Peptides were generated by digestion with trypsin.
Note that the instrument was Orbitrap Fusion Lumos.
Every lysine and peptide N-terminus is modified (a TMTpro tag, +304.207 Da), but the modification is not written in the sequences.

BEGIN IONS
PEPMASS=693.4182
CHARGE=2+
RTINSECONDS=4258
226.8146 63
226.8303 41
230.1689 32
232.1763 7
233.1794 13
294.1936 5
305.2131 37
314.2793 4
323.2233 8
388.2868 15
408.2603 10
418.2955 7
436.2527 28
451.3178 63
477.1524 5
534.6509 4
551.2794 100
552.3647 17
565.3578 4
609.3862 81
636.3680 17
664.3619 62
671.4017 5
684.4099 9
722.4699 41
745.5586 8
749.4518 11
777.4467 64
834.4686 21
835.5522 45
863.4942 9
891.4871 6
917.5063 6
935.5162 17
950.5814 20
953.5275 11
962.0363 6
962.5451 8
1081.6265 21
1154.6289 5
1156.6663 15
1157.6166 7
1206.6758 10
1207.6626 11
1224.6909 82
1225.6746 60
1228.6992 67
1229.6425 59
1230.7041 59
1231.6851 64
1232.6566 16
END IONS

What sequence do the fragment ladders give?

Precursor neutral mass is 1384.822 Da (m/z 693.4182, charge state 2+).

Here is the y series, read from the C-terminus and starting from water plus a proton (19.018):
y1 451.3178: +432.3000 = K(+304.21)
y2 552.3647: +101.0469 = T
y3 609.3862: +57.0215 = G
y4 722.4699: +113.0837 = L/I
y5 835.5522: +113.0823 = L/I
y6 950.5814: +115.0292 = D
Difference between MH+ and the last y ion: 435.25 = M with the terminal +304.21

b ladder from the N-terminus, baseline proton = 1.007:
b1 436.2527: +435.2454 = M with the terminal +304.21
b2 551.2794: +115.0267 = D
b3 664.3619: +113.0825 = L/I
b4 777.4467: +113.0848 = L/I
b5 834.4686: +57.0219 = G
b6 935.5162: +101.0476 = T
Step from the last b ion to MH+ less water: 432.30 = K(+304.21)

Peptide: MDLLGTK | calculated mass: 1384.825 Da. These steps cannot tell L from I.

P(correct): 0.99
Peak assignments: cleaved tag at 305.2131; a(1) at 408.2603; b(1) at 436.2527; y(1) at 451.3178; b(2) at 551.2794; y(2) at 552.3647; y(3) at 609.3862; a(3) at 636.3680; b(3) at 664.3619; p-H2O²⁺ at 684.4099; y(4) at 722.4699; a(4) at 749.4518; b(4) at 777.4467; b(5) at 834.4686; y(5) at 835.5522; b(6)-H2O at 917.5063; b(6) at 935.5162; y(6) at 950.5814